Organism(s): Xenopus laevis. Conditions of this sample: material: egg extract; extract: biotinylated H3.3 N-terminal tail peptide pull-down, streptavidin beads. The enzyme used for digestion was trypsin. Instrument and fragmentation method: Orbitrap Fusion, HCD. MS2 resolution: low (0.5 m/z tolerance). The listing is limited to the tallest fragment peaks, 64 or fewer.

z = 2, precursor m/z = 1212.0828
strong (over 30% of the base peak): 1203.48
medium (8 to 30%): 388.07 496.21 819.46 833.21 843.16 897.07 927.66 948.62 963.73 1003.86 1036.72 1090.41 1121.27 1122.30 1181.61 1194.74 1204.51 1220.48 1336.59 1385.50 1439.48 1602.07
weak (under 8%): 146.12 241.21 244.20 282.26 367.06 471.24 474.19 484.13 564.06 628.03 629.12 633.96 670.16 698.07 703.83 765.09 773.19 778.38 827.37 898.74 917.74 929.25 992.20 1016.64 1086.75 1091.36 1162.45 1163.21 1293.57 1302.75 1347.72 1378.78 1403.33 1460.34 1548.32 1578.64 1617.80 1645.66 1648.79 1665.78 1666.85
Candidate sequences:
1) NESGIQEPEHVPWTASSGTAGIR (90%)
Elemental formula: C103H159N31O37
Calculated monoisotopic mass: 2422.1513 Da
Precursor error: -0.1 ppm
Explained intensity: 46%
Cleavages seen: 8 of 22
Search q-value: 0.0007
Species: Xenopus laevis
Measured neutral mass: 2422.151 Da
Order not shown by the fragments: N1-E2, S3-G4, I5-Q6, P8-E9, P12-T14, A15-R23
Explained peaks:
  819.46 y9
  1203.48 y12
  1302.75 y13
  1439.48 y14
  1665.78 y16
  833.21 y16²⁺
  1090.41 y21²⁺
  244.20 b2
  388.07 b4
  629.12 b6
  1121.27 b10
  1220.48 b11
  1648.79 y16-NH3
  484.13 b5-NH3
  827.37 a8
  1122.30 b10+i
  1204.51 y12+i
  1666.85 y16+i